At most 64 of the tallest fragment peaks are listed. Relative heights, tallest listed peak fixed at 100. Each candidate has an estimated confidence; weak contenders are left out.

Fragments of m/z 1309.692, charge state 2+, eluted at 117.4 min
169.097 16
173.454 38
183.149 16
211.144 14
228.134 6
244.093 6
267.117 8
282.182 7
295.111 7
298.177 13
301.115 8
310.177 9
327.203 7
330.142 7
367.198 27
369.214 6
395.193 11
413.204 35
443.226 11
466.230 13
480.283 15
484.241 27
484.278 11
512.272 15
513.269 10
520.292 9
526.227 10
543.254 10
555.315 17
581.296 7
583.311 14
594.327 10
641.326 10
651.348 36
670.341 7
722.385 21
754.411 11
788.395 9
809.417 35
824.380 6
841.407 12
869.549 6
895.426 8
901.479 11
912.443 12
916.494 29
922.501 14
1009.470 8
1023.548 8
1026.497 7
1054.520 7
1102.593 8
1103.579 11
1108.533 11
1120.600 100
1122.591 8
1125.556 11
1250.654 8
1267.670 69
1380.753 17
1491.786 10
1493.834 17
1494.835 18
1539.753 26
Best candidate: APLSDVSGNANVLIFPTLSAGNIGYK (confidence 99%)
Mods: none
Calculated monoisotopic mass: 2617.3752 Da
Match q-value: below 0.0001
Observed mass: 2617.369 Da
Stretches of unproven order: A1-P2, G8-N9, N11-V12, Y25-K26
Peak labels: [(1120.600, "y11"), (1267.670, "y12"), (651.348, "y6"), (413.204, "internal PLSD"), (809.417, "y8"), (367.198, "y3"), (484.241, "b5"), (722.385, "y7"), (1494.835, "y14 13C"), (555.315, "a6"), (1380.753, "y13"), (1493.834, "y14"), (183.149, "internal PL-CO"), (169.097, "b2"), (480.283, "y4"), (512.272, "internal PLSDV"), (922.501, "y9"), (211.144, "internal PL"), (583.311, "b6"), (298.177, "internal PLS"), (466.230, "b5-H2O"), (841.407, "b9"), (912.443, "b10"), (1103.579, "y11-NH3"), (1108.533, "b12-NH3"), (1125.556, "b12"), (594.327, "y5"), (310.177, "y2"), (1023.548, "y10"), (895.426, "b10-NH3"), (1250.654, "y12-NH3"), (1102.593, "y11-H2O"), (282.182, "b3"), (330.142, "internal SGNA"), (670.341, "b7"), (327.203, "internal NVL"), (824.380, "b9-NH3"), (228.134, "internal NI"), (369.214, "b4")]

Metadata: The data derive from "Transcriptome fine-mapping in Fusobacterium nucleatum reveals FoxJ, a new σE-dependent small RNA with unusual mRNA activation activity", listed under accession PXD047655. Taxonomy: Fusobacterium nucleatum subsp. nucleatum ATCC 23726. Experimental condition: strain: ATCC 23726; material: cells; genome: NZ_CP028109.1. Enzyme: trypsin. MS2 spectra: HCD, acquired on Orbitrap Fusion.